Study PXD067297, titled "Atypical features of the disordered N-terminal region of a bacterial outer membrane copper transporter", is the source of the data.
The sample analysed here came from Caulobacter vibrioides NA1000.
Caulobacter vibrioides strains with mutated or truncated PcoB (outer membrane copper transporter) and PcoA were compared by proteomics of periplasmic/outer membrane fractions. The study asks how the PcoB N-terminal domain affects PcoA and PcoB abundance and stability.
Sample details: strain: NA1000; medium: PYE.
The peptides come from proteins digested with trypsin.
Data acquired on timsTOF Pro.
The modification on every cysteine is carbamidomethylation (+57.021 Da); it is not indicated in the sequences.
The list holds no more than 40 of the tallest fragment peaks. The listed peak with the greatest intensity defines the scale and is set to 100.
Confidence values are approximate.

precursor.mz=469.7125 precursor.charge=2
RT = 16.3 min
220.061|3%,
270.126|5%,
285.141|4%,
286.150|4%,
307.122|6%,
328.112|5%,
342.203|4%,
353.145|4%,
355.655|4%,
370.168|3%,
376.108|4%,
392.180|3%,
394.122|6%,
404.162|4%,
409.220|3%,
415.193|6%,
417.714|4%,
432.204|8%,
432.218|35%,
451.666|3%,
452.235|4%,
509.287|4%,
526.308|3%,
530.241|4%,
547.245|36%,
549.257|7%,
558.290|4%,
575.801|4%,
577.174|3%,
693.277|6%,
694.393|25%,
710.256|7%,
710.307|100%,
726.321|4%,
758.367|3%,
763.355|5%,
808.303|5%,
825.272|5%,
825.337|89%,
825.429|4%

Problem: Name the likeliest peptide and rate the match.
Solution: LDYDQER
Probability correct: 99%
Also possible: n/a

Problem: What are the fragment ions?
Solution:
- 710.31: y5+
- 825.34: y6+
- 547.25: y4+
- 432.22: y3+
- 415.19: y3-NH3+
- 394.12: internal DYD
- 693.28: y5-NH3+
- 808.30: y6-NH3+
- 404.16: y6-H2O++
- 286.15: y2-H2O+
- 355.66: y5++
- 392.18: b3+

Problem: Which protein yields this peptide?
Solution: TonB-dependent receptor (CCNA_00451, A0A0H3C3S0), residues 325 to 331.

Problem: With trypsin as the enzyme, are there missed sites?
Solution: Zero missed sites.

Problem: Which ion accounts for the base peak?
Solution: The peak at m/z 710.307 belongs to y5+, i.e. the last 5 residues (YDQER), charge 1+.

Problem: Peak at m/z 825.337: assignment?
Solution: m/z 825.337 is identified as y6+, representing the last 6 residues (DYDQER), charge 1+.